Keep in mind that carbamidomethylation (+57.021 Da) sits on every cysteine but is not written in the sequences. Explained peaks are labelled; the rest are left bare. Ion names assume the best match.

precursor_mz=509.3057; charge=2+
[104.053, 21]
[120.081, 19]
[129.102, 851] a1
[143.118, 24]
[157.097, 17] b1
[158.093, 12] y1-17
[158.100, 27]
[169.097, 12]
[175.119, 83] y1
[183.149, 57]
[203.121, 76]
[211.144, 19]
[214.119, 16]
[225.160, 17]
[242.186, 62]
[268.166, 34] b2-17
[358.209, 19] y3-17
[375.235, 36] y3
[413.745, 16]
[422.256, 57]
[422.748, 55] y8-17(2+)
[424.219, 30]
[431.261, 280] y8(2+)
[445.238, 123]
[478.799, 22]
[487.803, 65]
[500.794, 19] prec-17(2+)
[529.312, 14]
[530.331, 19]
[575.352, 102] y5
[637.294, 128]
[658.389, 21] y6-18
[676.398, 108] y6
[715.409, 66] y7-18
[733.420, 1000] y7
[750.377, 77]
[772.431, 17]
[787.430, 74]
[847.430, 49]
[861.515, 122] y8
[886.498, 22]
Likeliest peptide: (carb)-IKGTSLSIR - 0.85
Formula: C43H80N14O14 | Monoisotopic mass: 1016.5978 Da | Mass error: -1.0 ppm | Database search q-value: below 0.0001 | From protein: Alpha-2-macroglobulin (A2M, Q7SIH1) | Organism: Bos taurus | Neutral mass: 1016.597 Da | Order not shown by the fragments: S5-L6, S7-I8

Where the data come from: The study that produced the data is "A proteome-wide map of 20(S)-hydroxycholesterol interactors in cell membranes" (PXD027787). The sample derives from Mus musculus. Conditions of this sample: strain: NIH3T3; material: cell lysate; extract: biotinylated 20(S)-hydroxycholesterol probe pulldown. Proteins were subjected to digestion with trypsin. Dissociation method: HCD.